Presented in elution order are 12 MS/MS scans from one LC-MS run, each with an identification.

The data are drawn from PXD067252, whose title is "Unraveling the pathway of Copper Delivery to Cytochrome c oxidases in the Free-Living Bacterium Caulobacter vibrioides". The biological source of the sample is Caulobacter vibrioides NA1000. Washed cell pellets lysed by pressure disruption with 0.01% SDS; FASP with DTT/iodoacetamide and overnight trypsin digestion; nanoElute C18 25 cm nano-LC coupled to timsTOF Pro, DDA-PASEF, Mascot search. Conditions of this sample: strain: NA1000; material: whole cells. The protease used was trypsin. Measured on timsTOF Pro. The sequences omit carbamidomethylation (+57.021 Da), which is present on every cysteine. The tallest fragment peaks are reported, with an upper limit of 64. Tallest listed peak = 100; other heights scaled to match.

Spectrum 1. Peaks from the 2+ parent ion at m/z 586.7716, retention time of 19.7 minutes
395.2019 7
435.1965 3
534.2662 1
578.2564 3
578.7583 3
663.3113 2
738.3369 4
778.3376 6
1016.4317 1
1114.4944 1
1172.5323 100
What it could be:
1) RYDVEDYGR: very high
Annotated peaks: 1172.5323 = precursor, 395.2019 = y3, 778.3376 = b6, 738.3369 = y6, 435.1965 = b3, 578.7583 = precursor-NH3(2+) 13C, 578.2564 = precursor-NH3(2+), 663.3113 = b5, 534.2662 = b4, 1016.4317 = y8

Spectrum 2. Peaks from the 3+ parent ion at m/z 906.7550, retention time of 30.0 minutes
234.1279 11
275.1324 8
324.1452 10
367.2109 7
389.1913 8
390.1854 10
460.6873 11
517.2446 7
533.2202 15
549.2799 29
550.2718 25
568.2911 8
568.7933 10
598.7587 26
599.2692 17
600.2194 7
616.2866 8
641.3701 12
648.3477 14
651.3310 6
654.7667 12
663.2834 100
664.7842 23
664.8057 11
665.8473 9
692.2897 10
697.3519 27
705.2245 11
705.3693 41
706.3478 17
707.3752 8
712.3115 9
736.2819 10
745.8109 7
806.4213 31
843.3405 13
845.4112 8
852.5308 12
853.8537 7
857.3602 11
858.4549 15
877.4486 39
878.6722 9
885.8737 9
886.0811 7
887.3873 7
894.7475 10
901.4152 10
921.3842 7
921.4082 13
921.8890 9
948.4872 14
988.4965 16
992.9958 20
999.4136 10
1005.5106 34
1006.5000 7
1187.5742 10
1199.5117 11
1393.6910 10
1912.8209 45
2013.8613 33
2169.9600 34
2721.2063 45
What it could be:
1) MESHNHPSYIEPYQGAATGVGGIM[Oxidation]R: high
Annotated peaks: 663.2834 = b11(2+), 1912.8209 = b17, 705.3693 = y7, 877.4486 = y9, 2169.9600 = b20, 1005.5106 = y11, 2013.8613 = b18, 806.4213 = y8, 549.2799 = y5, 697.3519 = y14(2+), 598.7587 = b10(2+), 988.4965 = y11-NH3, 533.2202 = b9-H2O(2+), 648.3477 = y6, 948.4872 = y10, 921.4082 = b16(2+), 641.3701 = y7-CH4SO, 654.7667 = b11-NH3(2+), 460.6873 = b8(2+), 857.3602 = b14(2+), 736.2819 = b6, 1393.6910 = y14, 885.8737 = b15(2+)

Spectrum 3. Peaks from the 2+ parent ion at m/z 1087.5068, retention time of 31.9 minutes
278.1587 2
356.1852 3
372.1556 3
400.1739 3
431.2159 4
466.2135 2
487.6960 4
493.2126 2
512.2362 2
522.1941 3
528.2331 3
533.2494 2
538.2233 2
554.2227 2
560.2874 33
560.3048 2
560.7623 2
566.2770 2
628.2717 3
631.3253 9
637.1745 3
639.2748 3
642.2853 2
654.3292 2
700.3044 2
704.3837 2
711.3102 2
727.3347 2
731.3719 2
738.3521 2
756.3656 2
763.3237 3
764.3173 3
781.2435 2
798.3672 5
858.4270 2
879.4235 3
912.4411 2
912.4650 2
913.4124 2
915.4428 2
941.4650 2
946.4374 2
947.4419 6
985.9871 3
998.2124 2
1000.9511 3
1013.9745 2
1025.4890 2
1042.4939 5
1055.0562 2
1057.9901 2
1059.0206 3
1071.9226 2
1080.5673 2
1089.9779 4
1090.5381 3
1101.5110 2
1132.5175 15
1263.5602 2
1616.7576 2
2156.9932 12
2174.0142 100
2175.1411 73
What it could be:
1) GVAGDQQAALMGQGCVAPGQMK: high
Annotated peaks: 2174.0142 = precursor, 560.2874 = y5, 1132.5175 = y11, 631.3253 = y6, 947.4419 = y9, 1042.4939 = b11, 798.3672 = b9, 1059.0206 = y21(2+), 639.2748 = b7-NH3, 879.4235 = y17-NH3(2+), 1000.9511 = y20-NH3(2+), 528.2331 = b6, 1025.4890 = b11-NH3, 278.1587 = y2, 1263.5602 = y12, 727.3347 = b8

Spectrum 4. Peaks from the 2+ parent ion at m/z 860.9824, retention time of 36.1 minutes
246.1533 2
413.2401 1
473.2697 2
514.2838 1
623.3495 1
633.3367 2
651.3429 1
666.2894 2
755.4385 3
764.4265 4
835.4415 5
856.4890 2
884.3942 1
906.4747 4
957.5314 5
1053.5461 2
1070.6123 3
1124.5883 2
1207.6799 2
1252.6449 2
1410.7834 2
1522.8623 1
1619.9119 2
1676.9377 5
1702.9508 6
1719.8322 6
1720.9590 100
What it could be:
1) TPLTTHLTTPALIDAR: very high
Annotated peaks: 1720.9590 = precursor, 957.5314 = y9, 764.4265 = b7, 755.4385 = y7, 1070.6123 = y10, 1207.6799 = y11, 856.4890 = y8, 633.3367 = b6-H2O, 246.1533 = y2, 1619.9119 = y15, 413.2401 = b4, 651.3429 = b6, 514.2838 = b5, 1522.8623 = y14, 623.3495 = a6
Further peaks fit a co-eluting peptide: GDFFGAAFAPAGHPSAAK [z=2] - 473.2697 = y5, 666.2894 = b7, 835.4415 = y9, 884.3942 = b9, 906.4747 = y10, 1053.5461 = y11, 1252.6449 = y14

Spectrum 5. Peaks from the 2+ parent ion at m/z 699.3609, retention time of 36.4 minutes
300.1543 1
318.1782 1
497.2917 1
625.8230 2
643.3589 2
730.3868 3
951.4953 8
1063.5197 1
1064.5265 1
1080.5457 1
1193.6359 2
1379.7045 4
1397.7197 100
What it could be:
1) FGLEGFSESLRR: high
Annotated peaks: 951.4953 = y8, 730.3868 = y6-NH3, 625.8230 = y11(2+), 643.3589 = y5-NH3, 1193.6359 = y10, 1064.5265 = y9-NH3 13C, 318.1782 = b3, 1080.5457 = y9, 1063.5197 = y9-NH3

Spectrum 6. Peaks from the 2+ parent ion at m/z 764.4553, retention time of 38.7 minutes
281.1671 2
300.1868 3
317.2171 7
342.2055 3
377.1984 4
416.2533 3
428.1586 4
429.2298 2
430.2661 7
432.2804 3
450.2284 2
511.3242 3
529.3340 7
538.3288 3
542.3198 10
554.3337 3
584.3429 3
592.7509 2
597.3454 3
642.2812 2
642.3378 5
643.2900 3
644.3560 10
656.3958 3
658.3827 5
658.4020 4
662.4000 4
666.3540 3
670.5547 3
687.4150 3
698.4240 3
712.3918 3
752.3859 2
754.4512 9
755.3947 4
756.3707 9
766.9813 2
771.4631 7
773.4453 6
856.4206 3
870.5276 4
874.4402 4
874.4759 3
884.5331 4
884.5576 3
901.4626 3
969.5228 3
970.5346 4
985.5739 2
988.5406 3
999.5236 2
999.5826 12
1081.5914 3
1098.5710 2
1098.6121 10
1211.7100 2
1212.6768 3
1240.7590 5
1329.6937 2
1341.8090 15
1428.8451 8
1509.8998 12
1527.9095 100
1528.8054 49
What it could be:
1) VSTKLDLLNNLVAK: very high
Annotated peaks: 1527.9095 = precursor, 1341.8090 = y12, 999.5826 = y9, 644.3560 = b6, 1098.6121 = b10, 754.4512 = y7-NH3, 1428.8451 = y13, 317.2171 = y3, 529.3340 = b5, 430.2661 = int(STKL), 771.4631 = y7, 1240.7590 = y11, 658.3827 = y6, 662.4000 = y12-H2O(2+), 870.5276 = b8, 416.2533 = b4, 884.5576 = y8, 300.1868 = y3-NH3, 597.3454 = b11-H2O(2+), 1081.5914 = b10-NH3, 511.3242 = b5-H2O, 1211.7100 = b11

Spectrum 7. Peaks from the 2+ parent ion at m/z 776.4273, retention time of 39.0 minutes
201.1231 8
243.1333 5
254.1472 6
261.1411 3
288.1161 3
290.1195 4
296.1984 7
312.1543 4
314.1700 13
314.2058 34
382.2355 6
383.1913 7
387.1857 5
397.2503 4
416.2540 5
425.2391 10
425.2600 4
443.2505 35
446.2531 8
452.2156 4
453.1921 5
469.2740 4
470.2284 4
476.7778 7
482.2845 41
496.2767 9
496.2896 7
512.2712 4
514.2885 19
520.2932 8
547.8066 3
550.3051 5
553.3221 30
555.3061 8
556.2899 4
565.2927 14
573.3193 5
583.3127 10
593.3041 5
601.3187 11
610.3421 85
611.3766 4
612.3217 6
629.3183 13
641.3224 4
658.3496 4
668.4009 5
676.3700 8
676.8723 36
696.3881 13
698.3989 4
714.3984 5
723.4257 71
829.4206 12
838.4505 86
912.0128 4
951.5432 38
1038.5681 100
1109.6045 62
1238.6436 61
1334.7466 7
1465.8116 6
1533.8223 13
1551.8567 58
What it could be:
1) SLLEASLDLGAGHLR: very high
Annotated peaks: 1038.5681 = y10, 838.4505 = y8, 610.3421 = y6, 723.4257 = y7, 1109.6045 = y11, 1238.6436 = y12, 1551.8567 = precursor, 482.2845 = y4, 951.5432 = y9, 443.2505 = b4, 314.2058 = b3, 553.3221 = y5, 514.2885 = b5, 696.3881 = b7-H2O, 314.1700 = int(LEA), 829.4206 = b8, 601.3187 = b6, 425.2391 = b4-H2O, 583.3127 = b6-H2O, 496.2767 = b5-H2O, 676.3700 = y13(2+), 555.3061 = y11(2+), 201.1231 = b2, 296.1984 = b3-H2O, 243.1333 = int(LE), 387.1857 = int(ASLD), 714.3984 = b7, 425.2600 = y3, 288.1161 = int(EAS)

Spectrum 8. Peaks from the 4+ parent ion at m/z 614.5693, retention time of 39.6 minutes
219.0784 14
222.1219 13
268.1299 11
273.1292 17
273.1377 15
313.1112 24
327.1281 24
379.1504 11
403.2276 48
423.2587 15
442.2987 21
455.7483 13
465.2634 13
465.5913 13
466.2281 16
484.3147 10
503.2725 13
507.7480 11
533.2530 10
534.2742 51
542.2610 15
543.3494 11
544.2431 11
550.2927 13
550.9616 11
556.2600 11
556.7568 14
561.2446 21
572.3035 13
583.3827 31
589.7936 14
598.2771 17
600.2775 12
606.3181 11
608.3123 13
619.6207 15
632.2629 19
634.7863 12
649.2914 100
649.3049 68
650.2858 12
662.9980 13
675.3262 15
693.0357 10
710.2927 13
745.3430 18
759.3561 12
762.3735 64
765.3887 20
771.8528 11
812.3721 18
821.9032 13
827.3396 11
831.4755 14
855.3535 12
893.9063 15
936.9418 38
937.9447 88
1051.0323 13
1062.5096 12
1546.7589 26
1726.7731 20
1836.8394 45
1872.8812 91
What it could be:
1) VKELIPDNPHLHNWLDMAGQK: very high
Annotated peaks: 649.2914 = y6, 1872.8812 = y16, 762.3735 = y7, 534.2742 = y5, 403.2276 = y4, 936.9418 = y16(2+), 583.3827 = b5, 1546.7589 = y13, 327.1281 = int(PDN), 561.2446 = int(PDNPH), 632.2629 = y6-NH3, 745.3430 = y7-NH3, 466.2281 = y8-NH3(2+), 821.9032 = y14-H2O(2+), 465.2634 = b12(3+), 503.2725 = b13(3+), 572.3035 = b10(2+), 600.2775 = y10(2+), 1062.5096 = y9, 484.3147 = int(KELI)

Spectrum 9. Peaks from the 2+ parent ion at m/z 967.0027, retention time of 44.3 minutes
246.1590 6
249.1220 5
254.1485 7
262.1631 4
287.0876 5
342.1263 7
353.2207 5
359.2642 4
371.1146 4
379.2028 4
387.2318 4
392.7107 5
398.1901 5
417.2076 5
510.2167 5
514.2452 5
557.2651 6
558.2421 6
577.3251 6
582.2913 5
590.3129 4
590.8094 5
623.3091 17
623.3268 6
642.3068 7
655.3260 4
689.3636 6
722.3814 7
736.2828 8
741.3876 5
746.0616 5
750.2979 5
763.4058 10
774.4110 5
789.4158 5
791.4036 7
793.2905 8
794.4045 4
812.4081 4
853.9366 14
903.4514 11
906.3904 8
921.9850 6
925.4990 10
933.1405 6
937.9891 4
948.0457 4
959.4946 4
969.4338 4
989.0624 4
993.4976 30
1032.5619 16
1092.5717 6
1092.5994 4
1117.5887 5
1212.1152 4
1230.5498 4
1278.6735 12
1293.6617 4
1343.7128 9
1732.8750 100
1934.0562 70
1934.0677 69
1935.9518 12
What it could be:
1) TVPDEISVVGFDDISLAR: high
Annotated peaks: 1732.8750 = y16, 993.4976 = y9, 1278.6735 = y12, 246.1590 = y2, 1092.5717 = y10, 789.4158 = y7, 655.3260 = b6

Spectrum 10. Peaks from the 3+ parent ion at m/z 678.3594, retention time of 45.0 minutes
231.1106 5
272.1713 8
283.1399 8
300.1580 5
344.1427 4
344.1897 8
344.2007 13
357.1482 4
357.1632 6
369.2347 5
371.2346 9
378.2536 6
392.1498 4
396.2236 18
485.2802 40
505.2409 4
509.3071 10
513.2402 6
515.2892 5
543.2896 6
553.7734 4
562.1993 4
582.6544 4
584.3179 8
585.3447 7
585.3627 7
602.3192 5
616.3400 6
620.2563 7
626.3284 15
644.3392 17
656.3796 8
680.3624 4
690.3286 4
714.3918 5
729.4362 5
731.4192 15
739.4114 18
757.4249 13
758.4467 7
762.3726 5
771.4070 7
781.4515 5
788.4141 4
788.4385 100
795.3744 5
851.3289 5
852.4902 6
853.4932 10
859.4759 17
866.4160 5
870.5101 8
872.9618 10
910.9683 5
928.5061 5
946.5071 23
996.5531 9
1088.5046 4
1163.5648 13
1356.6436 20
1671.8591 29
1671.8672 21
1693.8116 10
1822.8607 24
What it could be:
1) LTFPGGALIGCSAGFVNVPR: very high
Annotated peaks: 788.4385 = y7, 485.2802 = y4, 946.5071 = y9, 1671.8672 = y17, 739.4114 = b8-H2O, 396.2236 = int(PGGAL), 859.4759 = y8, 644.3392 = b7, 626.3284 = b7-H2O, 731.4192 = y6, 757.4249 = b8, 1163.5648 = y11, 344.2007 = b3-H2O, 509.3071 = int(PGGALI), 371.2346 = y3, 870.5101 = b9, 272.1713 = y2, 283.1399 = int(PGGA), 771.4070 = y7-NH3, 616.3400 = a7, 852.4902 = b9-H2O, 928.5061 = y9-H2O, 714.3918 = y6-NH3, 553.7734 = y10(2+)

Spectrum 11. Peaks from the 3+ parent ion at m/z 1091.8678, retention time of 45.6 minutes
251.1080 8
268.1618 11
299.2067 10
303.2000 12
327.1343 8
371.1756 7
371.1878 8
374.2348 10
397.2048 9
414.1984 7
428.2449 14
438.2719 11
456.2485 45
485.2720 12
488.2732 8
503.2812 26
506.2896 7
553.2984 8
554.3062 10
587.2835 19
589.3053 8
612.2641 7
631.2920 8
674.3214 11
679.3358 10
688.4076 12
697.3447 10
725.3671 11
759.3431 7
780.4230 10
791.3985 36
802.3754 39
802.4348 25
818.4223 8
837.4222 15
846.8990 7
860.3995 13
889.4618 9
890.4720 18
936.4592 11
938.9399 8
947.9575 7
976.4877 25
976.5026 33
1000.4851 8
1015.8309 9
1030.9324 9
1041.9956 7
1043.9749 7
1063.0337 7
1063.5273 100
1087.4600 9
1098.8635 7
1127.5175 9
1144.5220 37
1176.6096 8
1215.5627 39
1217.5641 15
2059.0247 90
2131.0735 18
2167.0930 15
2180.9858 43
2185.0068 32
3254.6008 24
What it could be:
1) AAALEMSQGGDIAPGLVADGSWLSSSDLAEAGVK: high
Annotated peaks: 1063.5273 = y11, 2059.0247 = y21, 456.2485 = b5, 1215.5627 = b13, 802.3754 = b8, 1144.5220 = b12, 503.2812 = y5, 802.4348 = y8, 976.4877 = y10, 587.2835 = b6, 303.2000 = y3, 485.2720 = y5-H2O, 674.3214 = b7, 438.2719 = int(PGLVA), 725.3671 = y14(2+), 374.2348 = y4, 1127.5175 = b12-NH3, 397.2048 = int(DIAP), 889.4618 = y9, 553.2984 = int(PGLVAD), 1176.6096 = y12, 846.8990 = y17(2+)

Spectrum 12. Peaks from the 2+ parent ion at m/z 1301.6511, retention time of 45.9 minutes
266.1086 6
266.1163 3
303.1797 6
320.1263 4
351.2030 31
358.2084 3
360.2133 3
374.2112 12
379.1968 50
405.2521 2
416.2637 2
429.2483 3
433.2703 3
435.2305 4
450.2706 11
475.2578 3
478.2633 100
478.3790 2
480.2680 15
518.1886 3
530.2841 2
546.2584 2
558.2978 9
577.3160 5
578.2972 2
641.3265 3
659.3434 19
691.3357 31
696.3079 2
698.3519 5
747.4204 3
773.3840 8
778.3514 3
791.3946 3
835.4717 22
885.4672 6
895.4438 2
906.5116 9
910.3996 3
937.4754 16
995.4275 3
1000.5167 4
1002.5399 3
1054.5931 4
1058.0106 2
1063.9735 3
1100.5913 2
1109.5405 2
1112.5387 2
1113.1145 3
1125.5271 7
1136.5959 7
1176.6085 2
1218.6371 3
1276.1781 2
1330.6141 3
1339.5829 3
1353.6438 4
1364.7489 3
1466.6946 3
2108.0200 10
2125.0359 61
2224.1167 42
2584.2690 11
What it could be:
1) [Gln->pyro-Glu]-QGPIVPFIAETGGLNGMFVDTTAQR: very high
Annotated peaks: 478.2633 = b5, 2125.0359 = y20, 379.1968 = b4, 2224.1167 = y21, 351.2030 = a4, 691.3357 = y6, 835.4717 = b8, 659.3434 = int(PFIAET), 937.4754 = y8, 374.2112 = y3, 450.2706 = a5, 2108.0200 = y20-NH3, 558.2978 = b6-NH3, 906.5116 = b9, 773.3840 = y7-NH3, 1125.5271 = y10, 1136.5959 = b11, 303.1797 = y2, 475.2578 = y4, 266.1163 = b3, 429.2483 = int(PFIA), 1466.6946 = y14, 1176.6085 = b12-NH3, 1112.5387 = y21(2+)